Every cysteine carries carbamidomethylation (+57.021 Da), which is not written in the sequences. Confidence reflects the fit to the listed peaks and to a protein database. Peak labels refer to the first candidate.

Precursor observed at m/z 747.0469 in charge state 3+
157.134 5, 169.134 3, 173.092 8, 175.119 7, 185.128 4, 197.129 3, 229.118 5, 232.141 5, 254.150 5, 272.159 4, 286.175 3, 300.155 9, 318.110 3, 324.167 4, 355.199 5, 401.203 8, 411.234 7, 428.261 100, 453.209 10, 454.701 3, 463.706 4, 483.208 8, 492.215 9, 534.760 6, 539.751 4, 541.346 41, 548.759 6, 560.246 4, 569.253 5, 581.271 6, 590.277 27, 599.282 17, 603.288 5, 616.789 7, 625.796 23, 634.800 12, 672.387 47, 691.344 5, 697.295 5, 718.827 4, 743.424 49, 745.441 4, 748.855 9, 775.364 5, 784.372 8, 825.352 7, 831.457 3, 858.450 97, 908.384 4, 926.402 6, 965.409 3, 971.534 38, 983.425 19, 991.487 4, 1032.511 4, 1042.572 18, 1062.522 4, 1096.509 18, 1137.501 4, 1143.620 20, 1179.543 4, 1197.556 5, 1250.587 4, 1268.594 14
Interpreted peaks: y1 +R (175.119) | y2 +G (232.141) | y4 +PV (428.261) | y5 +I (541.346) | y6 +M (672.387) | y7 +A (743.424) | y8 +D (858.450) | y9 +I (971.534) | y10 +A (1042.572) | y11 +T (1143.620) | b3 +SVH (324.167) | b4 +E (453.209) | b6 +PM[+15.9949] (697.295) | b7 +Q (825.352) | b8 +T (926.402) | b8++ (463.706) | b9 +G (983.425) | b9++ (492.215) | b10 +I (1096.509) | b10++ (548.759) | b11 +T (1197.556) | b11++ (599.282) | b12 +A (1268.594) | b12++ (634.800) | b13++ +I (691.344) | b14++ +D (748.855) | b15++ +A (784.372) | y4-NH3 (411.234) | b8-H2O (908.384) | b8-H2O++ (454.701) | b9-H2O (965.409) | b9-H2O++ (483.208) | b10-CH4SO (1032.511) | b10-H2O++ (539.751) | b11-H2O (1179.543) | b11-H2O++ (590.277) | b12-H2O (1250.587) | b12-H2O++ (625.796) | b15-H2O++ (775.364) | int AI-CO (157.134) | int PV-CO (169.134) | int TA (173.092) | int AI (185.128) | int PV (197.129) | int ID (229.118) | int PVG (254.150) | int TGI (272.159) | int ITA (286.175) | int AID (300.155) | int DAM (318.110) | int TAID (401.203)
Top candidate: SVHEPM[+15.9949]QTGITAIDAMIPVGR
Probability: 99%
Also possible: -
Formula: C95H159N27O31S2
Calculated monoisotopic mass: 2238.1137 Da
Mass error: +2.3 ppm
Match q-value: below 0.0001
Residues whose order the peaks leave open: S1-H3, P5-M6, P18-V19

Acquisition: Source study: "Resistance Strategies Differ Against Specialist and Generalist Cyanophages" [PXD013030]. The sample: organism: Synechococcus; treatment: cyanophage infection. The digest was prepared with trypsin. Fragmentation by HCD; spectra measured on Q Exactive.